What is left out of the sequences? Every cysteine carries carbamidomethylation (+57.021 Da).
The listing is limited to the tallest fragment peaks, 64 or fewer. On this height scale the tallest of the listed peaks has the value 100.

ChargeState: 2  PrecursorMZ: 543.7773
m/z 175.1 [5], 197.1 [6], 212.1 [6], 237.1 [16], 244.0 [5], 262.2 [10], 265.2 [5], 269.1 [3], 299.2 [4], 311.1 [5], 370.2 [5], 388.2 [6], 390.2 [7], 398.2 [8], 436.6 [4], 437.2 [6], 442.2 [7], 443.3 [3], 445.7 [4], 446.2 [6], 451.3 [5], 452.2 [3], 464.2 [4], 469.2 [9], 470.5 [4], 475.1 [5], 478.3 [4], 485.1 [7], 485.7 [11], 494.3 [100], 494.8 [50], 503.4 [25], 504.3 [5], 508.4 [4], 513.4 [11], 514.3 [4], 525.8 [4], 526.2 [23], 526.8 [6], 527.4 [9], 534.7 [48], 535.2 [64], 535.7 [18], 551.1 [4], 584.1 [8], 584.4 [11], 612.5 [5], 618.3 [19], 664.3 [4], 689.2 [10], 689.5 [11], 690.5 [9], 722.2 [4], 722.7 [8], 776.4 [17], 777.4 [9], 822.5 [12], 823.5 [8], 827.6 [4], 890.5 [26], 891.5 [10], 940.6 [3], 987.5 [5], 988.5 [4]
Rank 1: VPNSADLQSR
Match probability: 0.99
Runners-up: nothing close
Modified residues: none; Monoisotopic mass: 1085.5465 Da; Mass error: -6.0 ppm; Cleavages seen: 9 of 9; Measured neutral mass: 1085.540 Da
Peak annotations:
m/z 175.1 [5] (y1), 197.1 [6] (b2), 212.1 [6] (?), 237.1 [16] (?), 244.0 [5] (?), 262.2 [10] (y2), 265.2 [5] (?), 269.1 [3] (?), 299.2 [4] (?), 311.1 [5] (b3), 370.2 [5] (a4), 388.2 [6] (?), 390.2 [7] (y3), 398.2 [8] (b4), 436.6 [4] (?), 437.2 [6] (?), 442.2 [7] (?), 443.3 [3] (?), 445.7 [4] (?), 446.2 [6] (?), 451.3 [5] (b5-H2O), 452.2 [3] (?), 464.2 [4] (?), 469.2 [9] (b5), 470.5 [4] (?), 475.1 [5] (?), 478.3 [4] (?), 485.1 [7] (?), 485.7 [11] (?), 494.3 [100] (y9^2), 494.8 [50] (?), 503.4 [25] (y4), 504.3 [5] (y4 iso1), 508.4 [4] (?), 513.4 [11] (?), 514.3 [4] (?), 525.8 [4] (?), 526.2 [23] (?), 526.8 [6] (?), 527.4 [9] (?), 534.7 [48] (prec-H2O^2), 535.2 [64] (?), 535.7 [18] (?), 551.1 [4] (?), 584.1 [8] (?), 584.4 [11] (b6), 612.5 [5] (?), 618.3 [19] (y5), 664.3 [4] (?), 689.2 [10] (?), 689.5 [11] (y6), 690.5 [9] (?), 722.2 [4] (?), 722.7 [8] (?), 776.4 [17] (y7), 777.4 [9] (y7 iso1), 822.5 [12] (?), 823.5 [8] (?), 827.6 [4] (?), 890.5 [26] (y8), 891.5 [10] (y8 iso1), 940.6 [3] (?), 987.5 [5] (y9), 988.5 [4] (y9 iso1)

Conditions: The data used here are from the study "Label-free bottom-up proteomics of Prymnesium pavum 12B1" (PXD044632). The sample analysed here came from Prymnesium parvum. Experimental condition: strain: 12B1; material: lyophilized cell pellet; extract: tryptic peptides (urea/SDS lysate). Digest: trypsin. Instrument and fragmentation method: Orbitrap Fusion, CID. The fragment scans are low resolution (about ±0.5 m/z).